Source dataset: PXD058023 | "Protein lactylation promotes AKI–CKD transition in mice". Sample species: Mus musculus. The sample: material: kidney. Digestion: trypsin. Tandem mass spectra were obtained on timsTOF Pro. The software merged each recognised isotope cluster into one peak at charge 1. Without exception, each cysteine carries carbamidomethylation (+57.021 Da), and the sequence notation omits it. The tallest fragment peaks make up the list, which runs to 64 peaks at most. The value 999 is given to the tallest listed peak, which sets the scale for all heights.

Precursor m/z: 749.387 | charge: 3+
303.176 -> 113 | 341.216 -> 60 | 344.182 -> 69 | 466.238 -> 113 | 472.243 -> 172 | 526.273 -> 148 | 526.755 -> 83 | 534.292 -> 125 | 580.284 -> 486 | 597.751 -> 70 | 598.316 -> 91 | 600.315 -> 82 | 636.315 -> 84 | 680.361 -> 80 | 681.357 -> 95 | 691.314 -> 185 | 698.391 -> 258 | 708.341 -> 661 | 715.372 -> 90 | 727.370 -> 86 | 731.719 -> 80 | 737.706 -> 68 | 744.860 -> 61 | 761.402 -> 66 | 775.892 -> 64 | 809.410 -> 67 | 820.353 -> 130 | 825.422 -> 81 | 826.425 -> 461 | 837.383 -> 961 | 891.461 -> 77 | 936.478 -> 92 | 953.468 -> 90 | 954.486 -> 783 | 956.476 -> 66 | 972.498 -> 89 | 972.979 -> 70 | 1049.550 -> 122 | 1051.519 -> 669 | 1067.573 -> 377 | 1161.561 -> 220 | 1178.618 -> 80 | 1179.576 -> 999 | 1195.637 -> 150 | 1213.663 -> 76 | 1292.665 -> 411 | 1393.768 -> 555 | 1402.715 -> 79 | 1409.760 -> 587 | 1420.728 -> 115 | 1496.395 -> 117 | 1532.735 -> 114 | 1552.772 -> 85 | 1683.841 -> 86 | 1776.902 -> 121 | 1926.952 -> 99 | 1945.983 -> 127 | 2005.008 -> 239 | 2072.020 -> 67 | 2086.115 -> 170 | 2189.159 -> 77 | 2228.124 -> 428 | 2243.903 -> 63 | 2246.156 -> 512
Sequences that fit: {"QLVEQVEQIQK(hib)EQNYQR": 0.90}
Modifications: hydroxyisobutyrylation on K11
Elemental formula: C96H156N28O34
Monoisotopic mass: 2245.1339 Da
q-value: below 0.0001
Protein match: Transmembrane emp24 domain-containing protein 9 (Tmed9, Q99KF1)
Location: 170-186
Identified fragments:
mz,ion
303.176,y2
466.238,y3
580.284,y4
708.341,y5
837.383,y6
1051.519,y7
1179.576,y8
1292.665,y9
1420.728,y10
1776.902,y13
953.468,y14 2+
2005.008,y15
341.216,b3
598.316,b5
826.425,b7
954.486,b8
1067.573,b9
1195.637,b10
1409.760,b11
972.498,b15 2+
2072.020,b16
691.314,y5-NH3
820.353,y6-NH3
1161.561,y8-H2O
1402.715,y10-H2O
1532.735,y11-NH3
680.361,b6-NH3
809.410,b7-NH3
936.478,b8-H2O
1049.550,b9-H2O
1178.618,b10-NH3
761.402,b12-NH3 2+
825.422,b13-NH3 2+
1926.952,b15-NH3
344.182,internal K(hib)E
472.243,internal QK(hib)E